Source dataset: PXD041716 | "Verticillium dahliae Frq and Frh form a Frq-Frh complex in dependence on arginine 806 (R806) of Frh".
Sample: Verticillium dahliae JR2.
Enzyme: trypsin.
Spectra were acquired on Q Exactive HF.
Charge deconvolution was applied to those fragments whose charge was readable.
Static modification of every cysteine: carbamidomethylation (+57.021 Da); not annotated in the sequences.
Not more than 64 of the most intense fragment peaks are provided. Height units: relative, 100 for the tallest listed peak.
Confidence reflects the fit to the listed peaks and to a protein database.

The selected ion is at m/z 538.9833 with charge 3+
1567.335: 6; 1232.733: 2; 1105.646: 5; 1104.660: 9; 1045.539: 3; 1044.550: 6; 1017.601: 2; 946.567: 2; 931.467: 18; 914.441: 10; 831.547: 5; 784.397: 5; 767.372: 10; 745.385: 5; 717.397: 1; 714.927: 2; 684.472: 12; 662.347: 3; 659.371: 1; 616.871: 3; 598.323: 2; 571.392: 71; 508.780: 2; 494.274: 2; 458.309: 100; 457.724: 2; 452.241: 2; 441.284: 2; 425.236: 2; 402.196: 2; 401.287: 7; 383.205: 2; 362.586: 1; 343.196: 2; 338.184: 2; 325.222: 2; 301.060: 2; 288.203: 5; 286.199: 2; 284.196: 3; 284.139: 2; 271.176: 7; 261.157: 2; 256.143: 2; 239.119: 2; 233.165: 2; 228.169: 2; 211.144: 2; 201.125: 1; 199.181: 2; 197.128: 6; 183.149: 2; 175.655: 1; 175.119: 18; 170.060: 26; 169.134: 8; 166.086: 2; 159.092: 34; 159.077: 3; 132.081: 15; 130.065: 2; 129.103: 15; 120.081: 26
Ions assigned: y1 +R (175.119), y2 +L (288.203), y3 +L (401.287), y4 +G (458.309), y5 +L (571.392), y5^2+ (286.199), y6 +L (684.472), y7 +F (831.547), y8 +D (946.567), y9 +A (1017.601), y11 +KS (1232.733), y11^2+ (616.871), y13^2+ +PV (714.927), b2 +WP (284.139), b3 +V (383.205), b7 (784.397), b8 +F (931.467), b9 +L (1044.550), y2-17 (271.176), y4-17 (441.284), b4-17 (494.274), b7-17 (767.372), b8-17 (914.441), b8-17^2+ (457.724), a2 (256.143), internal-SA (159.077), internal-PV-28 (169.134), internal-PV (197.128), internal-VK (228.169), internal-FL-28 (233.165), internal-FL (261.157), internal-LLG (284.196), internal-PVK (325.222), internal-KSAD (402.196), internal-PVKSAD (598.323), imm. F (120.081), imm. W (159.092)
Call: WPVKSADFLLGLLR 0.99
Molecular formula: C78H123N19O18; Mass error: -0.8 ppm; Share of listed intensity explained: 77%; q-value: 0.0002; Precursor neutral mass: 1613.928 Da